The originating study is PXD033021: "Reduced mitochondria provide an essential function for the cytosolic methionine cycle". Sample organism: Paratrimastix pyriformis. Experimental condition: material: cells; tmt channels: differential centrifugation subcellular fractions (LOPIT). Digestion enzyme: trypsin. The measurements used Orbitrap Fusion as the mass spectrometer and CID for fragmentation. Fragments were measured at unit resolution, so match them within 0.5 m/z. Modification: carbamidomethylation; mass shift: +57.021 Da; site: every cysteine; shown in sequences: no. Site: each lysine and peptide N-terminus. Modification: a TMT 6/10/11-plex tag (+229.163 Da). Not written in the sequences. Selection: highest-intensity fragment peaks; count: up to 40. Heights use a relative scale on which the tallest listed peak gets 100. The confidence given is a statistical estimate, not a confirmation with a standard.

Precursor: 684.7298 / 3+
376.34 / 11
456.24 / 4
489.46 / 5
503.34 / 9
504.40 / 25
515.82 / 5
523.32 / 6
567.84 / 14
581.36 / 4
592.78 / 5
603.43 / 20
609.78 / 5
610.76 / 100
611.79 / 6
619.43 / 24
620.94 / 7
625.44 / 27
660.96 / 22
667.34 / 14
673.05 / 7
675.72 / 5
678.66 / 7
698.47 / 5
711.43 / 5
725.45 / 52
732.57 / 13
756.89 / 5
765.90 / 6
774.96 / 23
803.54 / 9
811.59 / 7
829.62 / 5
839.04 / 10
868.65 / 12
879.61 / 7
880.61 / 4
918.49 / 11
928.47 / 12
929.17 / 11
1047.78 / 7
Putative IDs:
  ILELLGHQ[Deamidated]DAEVQK, 0.99
Theoretical neutral mass: 2051.1669 Da
Error: +0.4 ppm
Bonds covered: 10 of 13
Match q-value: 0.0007
Protein: V-type proton ATPase subunit H (PAPYR_4911, A0ABQ8UIR4)
Protein's organism: Paratrimastix pyriformis
Measured neutral mass: 2051.168 Da
Residues whose order the peaks leave open: I1-L4
Peaks accounted for:
m/z 376.34: y1
m/z 503.34: b7²⁺
m/z 504.40: y2
m/z 567.84: b8²⁺
m/z 592.78: y8²⁺
m/z 603.43: y3
m/z 625.44: b9²⁺
m/z 660.96: b10²⁺
m/z 698.47: b4
m/z 725.45: b11²⁺
m/z 732.57: y4
m/z 774.96: b12²⁺
m/z 803.54: y5
m/z 811.59: b5
m/z 839.04: b13²⁺
m/z 868.65: b6
m/z 918.49: y6